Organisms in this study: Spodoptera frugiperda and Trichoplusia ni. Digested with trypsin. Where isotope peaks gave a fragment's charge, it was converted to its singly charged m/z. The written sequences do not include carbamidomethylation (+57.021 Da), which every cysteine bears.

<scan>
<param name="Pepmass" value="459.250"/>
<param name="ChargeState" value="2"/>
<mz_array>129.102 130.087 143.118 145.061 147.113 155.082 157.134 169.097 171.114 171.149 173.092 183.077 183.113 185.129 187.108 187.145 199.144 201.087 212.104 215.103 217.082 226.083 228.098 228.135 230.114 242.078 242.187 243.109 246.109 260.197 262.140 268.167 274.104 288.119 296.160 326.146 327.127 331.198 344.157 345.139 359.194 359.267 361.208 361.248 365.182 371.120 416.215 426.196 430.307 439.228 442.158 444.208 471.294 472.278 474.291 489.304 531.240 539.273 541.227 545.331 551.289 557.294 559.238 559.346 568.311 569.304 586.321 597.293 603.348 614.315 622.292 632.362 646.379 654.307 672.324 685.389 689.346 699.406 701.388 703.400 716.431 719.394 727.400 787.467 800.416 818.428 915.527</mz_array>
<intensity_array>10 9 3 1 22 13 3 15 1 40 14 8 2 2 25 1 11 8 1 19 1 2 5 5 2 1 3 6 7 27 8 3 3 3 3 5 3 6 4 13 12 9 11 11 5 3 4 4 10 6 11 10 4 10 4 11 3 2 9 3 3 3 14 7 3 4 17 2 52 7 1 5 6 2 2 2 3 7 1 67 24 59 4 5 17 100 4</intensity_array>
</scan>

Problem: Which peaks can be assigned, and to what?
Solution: 147.113 = y1 +K; 260.197 = y2 +L; 359.267 = y3 +V; 430.307 = y4 +A; 559.346 = y5 +E; 646.379 = y6 +S; 703.400 = y7 +G; 818.428 = y8 +D; 215.103 = b2 +VD; 559.238 = b6; 129.102 = y1-H2O; 130.087 = y1-NH3; 242.187 = y2-H2O; 685.389 = y7-H2O; 800.416 = y8-H2O; 541.227 = b6-H2O; 187.108 = a2; 531.240 = a6; 274.104 = int GSE; 288.119 = int SEA; 345.139 = int GSEA

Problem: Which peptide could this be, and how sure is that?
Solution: VDGSEAVLK
Probability correct: 99%